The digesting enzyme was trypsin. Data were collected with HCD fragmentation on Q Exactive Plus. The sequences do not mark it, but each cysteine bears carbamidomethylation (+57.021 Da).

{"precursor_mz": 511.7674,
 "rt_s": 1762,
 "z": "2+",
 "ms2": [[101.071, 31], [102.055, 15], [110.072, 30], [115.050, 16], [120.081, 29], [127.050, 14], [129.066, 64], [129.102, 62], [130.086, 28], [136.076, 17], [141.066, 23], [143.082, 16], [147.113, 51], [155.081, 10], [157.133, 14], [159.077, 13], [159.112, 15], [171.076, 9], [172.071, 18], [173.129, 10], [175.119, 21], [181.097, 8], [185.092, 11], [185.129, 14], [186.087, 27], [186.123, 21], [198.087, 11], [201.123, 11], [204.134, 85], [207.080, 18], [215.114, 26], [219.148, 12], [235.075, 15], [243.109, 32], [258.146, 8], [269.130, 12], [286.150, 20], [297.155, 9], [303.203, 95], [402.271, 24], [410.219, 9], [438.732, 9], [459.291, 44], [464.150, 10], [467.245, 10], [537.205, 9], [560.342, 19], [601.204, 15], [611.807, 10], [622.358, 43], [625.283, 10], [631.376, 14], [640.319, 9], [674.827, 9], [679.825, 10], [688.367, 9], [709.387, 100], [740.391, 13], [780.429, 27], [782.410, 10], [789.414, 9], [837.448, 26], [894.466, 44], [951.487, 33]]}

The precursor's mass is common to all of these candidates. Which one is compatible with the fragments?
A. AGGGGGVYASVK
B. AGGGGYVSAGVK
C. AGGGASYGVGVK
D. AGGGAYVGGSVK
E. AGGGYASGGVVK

C, sequence AGGGASYGVGVK. Matched ions (b and y): 8 for A, 10 for B, 13 for C, 9 for D and 10 for E.

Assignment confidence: 0.99
Fragment annotation:
- y7, 709.39
- y3, 303.20
- b2, 129.07
- y1-H2O, 129.10
- y1, 147.11
- y5, 459.29
- y10, 894.47
- y6, 622.36
- y11, 951.49
- b4, 243.11
- a2, 101.07
- y1-NH3, 130.09
- b3, 186.09
- y8, 780.43
- a4, 215.11
- y9, 837.45
- y4, 402.27
- int. AS-H2O, 141.07
- int. GGG, 172.07
- imm. Y, 136.08
- int. GG, 115.05
- int. AS, 159.08
- y11-H2O^2, 467.25
- y9-H2O^2, 410.22
- y10-H2O^2, 438.73